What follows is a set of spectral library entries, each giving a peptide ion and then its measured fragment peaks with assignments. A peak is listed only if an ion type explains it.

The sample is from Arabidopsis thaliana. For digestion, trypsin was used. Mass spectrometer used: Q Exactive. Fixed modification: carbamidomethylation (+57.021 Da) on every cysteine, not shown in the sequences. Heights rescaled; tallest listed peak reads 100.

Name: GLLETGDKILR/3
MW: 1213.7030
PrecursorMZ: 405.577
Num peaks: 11
401.740 71 y7^2
457.260 75 y8-H2O^2
466.265 52 y8^2
513.804 23 y9-H2O^2
522.806 100 y9^2
529.385 28 y4
644.411 11 y5
701.431 42 y6
802.483 95 y7
913.509 7 y8-H2O
931.524 24 y8
Probability correct: 0.99